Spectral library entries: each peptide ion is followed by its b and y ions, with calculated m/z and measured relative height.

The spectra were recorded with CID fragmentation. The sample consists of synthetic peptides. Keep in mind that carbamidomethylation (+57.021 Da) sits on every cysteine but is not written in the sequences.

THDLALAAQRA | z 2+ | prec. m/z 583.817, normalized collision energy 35
239.114 30 b2
246.156 4 y2
326.177 1 b6²⁺
350.709 7 y7²⁺
354.141 22 b3
374.215 11 y3
397.214 14 b8²⁺
445.252 33 y4
461.243 1 b9²⁺
464.764 2 y9²⁺
467.225 45 b4
516.289 56 y5
533.294 29 y10²⁺
538.262 39 b5
539.294 77 b10²⁺
629.373 47 y6
651.346 29 b6
700.410 45 y7
722.383 29 b7
793.420 9 b8
813.494 31 y8
921.479 5 b9
928.521 100 y9

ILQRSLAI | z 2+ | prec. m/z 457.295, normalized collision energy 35
132.102 7 y1
203.139 35 y2
227.175 30 b2
299.687 1 b5²⁺
316.223 2 y3
344.211 13 y6²⁺
355.234 10 b3
356.229 12 b6²⁺
391.748 77 b7²⁺
400.753 25 y7²⁺
403.255 5 y4
511.335 10 b4
559.356 18 y5
598.367 5 b5
687.415 100 y6
711.451 75 b6
782.488 85 b7
800.499 10 y7

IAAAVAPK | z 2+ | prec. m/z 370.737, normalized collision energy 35
185.128 39 b2
244.166 3 y2
256.166 5 b3
315.203 7 y3
327.203 4 b4
414.271 8 y4
426.271 4 b5
485.308 10 y5
497.308 2 b6
556.345 100 y6
627.382 21 y7

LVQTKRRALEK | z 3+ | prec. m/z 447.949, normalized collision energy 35
147.113 4 y1
213.160 10 b2
341.218 1 b3
386.743 1 y6²⁺
442.266 40 b4
477.304 1 b8²⁺
501.314 29 y8²⁺
533.846 6 b9²⁺
565.344 100 y9²⁺
598.367 72 b10²⁺
614.878 46 y10²⁺
616.378 4 y5

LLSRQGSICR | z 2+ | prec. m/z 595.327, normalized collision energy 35
175.119 22 y1
227.175 25 b2
314.207 7 b3
335.150 20 y2
360.677 3 y6²⁺
371.714 4 b7²⁺
428.256 6 b8²⁺
438.727 12 y7²⁺
448.234 14 y3
470.309 58 b4
482.243 30 y8²⁺
508.271 9 b9²⁺
535.266 23 y4
538.785 26 y9²⁺
592.287 9 y5
598.367 4 b5
655.389 10 b6
720.346 100 y6
742.421 30 b7
855.505 81 b8
876.447 4 y7
963.479 3 y8
1015.535 67 b9

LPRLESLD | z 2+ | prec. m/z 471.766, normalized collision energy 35
134.045 3 y1
211.144 3 b2
247.129 19 y2
305.190 5 b5²⁺
334.161 12 y3
348.706 30 b6²⁺
367.245 12 b3
405.248 77 b7²⁺
415.224 40 y7²⁺
463.203 57 y4
480.329 6 b4
576.288 5 y5
609.372 55 b5
696.404 100 b6
732.389 8 y6
809.488 84 b7
829.441 16 y7

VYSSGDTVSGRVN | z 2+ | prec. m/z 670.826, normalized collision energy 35
232.129 2 y2
263.139 7 b2
350.171 3 b3
366.704 4 y7²⁺
388.230 3 y3
424.217 1 y8²⁺
445.252 15 y4
494.225 4 b5
532.284 35 y5
539.760 100 y11²⁺
555.265 10 b11²⁺
604.799 21 b12²⁺
609.251 7 b6
621.291 7 y12²⁺
631.352 9 y6
710.299 2 b7
732.400 8 y7
809.368 11 b8
847.427 5 y8
896.400 4 b9
904.448 8 y9
991.480 9 y10
1078.512 20 y11
1109.522 8 b11
1208.591 5 b12

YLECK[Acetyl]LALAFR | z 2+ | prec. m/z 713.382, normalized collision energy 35
277.155 15 b2
322.187 47 y2
393.224 100 y3
406.197 8 b3
430.771 2 y7²⁺
506.309 81 y4
510.787 11 y8²⁺
566.228 13 b4
575.308 26 y9²⁺
577.346 85 y5
626.326 16 b10²⁺
631.850 10 y10²⁺
690.430 54 y6
736.333 14 b5
849.417 33 b6
860.535 26 y7
920.455 49 b7
1020.566 49 y8
1033.539 65 b8
1104.576 45 b9
1149.609 56 y9
1251.644 26 b10

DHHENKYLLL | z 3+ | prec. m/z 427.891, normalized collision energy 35
132.102 11 y1
245.186 5 y2
253.093 5 b2
260.101 2 b4²⁺
317.122 2 b5²⁺
325.218 1 y5²⁺
381.170 3 b6²⁺
390.152 11 b3
462.702 4 b7²⁺
515.290 3 y8²⁺
519.195 29 b4
575.786 100 b9²⁺
633.238 4 b5
649.428 1 y5
761.333 2 b6

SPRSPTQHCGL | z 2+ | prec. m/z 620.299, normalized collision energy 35
263.143 1 b5²⁺
313.666 2 b6²⁺
341.193 7 b3
349.154 25 y3
377.696 2 b7²⁺
428.225 8 b4
446.225 45 b8²⁺
486.213 37 y4
525.278 5 b5
526.241 100 b9²⁺
528.256 19 y9²⁺
554.751 51 b10²⁺
576.783 5 y10²⁺
715.319 2 y6
754.384 45 b7
812.372 5 y7
891.443 53 b8
899.404 11 y8

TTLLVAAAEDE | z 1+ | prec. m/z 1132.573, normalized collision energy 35
463.167 1 y4
528.339 5 b5
534.204 2 y5
599.376 19 b6
605.241 18 y6
670.413 36 b7
704.310 8 y7
741.451 49 b8
817.394 6 y8
870.493 71 b9
930.478 5 y9
985.520 100 b10

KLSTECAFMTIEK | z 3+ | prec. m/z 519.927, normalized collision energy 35
242.186 5 b2
245.647 5 y4²⁺
276.155 13 y2
280.158 3 b5²⁺
311.167 15 y5²⁺
329.218 8 b3
360.173 31 b6²⁺
384.702 95 y6²⁺
389.239 31 y3
395.692 72 b7²⁺
420.220 23 y7²⁺
430.266 8 b4
469.226 44 b8²⁺
490.287 49 y4
500.236 41 y8²⁺
534.746 10 b9²⁺
559.309 21 b5
585.270 8 b10²⁺
615.281 5 y10²⁺
621.328 100 y5
641.812 10 b11²⁺
658.797 26 y11²⁺
706.333 38 b12²⁺
715.339 10 y12²⁺
719.339 23 b6
768.396 92 y6
790.376 54 b7
839.433 31 y7
937.445 10 b8